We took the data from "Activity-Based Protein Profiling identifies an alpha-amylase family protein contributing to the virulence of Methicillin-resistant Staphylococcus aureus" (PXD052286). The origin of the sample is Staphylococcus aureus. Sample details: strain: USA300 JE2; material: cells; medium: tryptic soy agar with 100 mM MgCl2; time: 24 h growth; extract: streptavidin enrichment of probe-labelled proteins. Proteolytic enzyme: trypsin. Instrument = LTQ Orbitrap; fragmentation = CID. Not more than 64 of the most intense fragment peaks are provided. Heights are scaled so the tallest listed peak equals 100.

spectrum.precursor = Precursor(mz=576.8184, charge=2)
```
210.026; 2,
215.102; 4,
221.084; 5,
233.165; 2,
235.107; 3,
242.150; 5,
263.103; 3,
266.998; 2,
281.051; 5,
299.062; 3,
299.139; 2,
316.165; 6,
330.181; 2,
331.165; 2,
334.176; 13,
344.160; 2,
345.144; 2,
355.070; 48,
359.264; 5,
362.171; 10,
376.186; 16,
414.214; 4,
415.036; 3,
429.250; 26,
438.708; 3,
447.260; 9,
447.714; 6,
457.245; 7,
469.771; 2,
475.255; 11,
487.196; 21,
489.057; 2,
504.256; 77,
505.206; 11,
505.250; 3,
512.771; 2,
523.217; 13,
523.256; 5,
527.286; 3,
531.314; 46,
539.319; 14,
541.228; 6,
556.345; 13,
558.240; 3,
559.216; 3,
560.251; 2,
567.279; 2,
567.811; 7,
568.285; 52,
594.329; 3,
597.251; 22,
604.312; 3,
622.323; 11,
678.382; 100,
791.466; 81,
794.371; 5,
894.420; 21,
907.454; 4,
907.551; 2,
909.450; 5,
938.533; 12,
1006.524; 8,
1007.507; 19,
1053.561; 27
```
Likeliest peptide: VN(deam)FLFGDIVK
Probability correct: 0.50
Competing matches: VN(deam)FLFGDLVK [0.50]
Mass alone cannot separate the I and L versions.
Precursor neutral mass: 1151.622 Da
Fragment assignments, assuming the first: 359.264: y3; 531.314: y5; 678.382: y6; 791.466: y7; 938.533: y8; 469.771: y8²⁺; 1053.561: y9; 527.286: y9²⁺; 215.102: b2; 362.171: b3; 475.255: b4; 622.323: b5; 794.371: b7; 907.454: b8; 1006.524: b9; 344.160: b3-H2O; 345.144: b3-NH3; 457.245: b4-H2O; 604.312: b5-H2O; 334.176: a3; 447.260: a4; 594.329: a5; 567.811: prec-H2O²⁺; 235.107: internal N(deam)F-CO; 263.103: internal N(deam)F; 376.186: internal N(deam)FL; 523.256: internal N(deam)FLF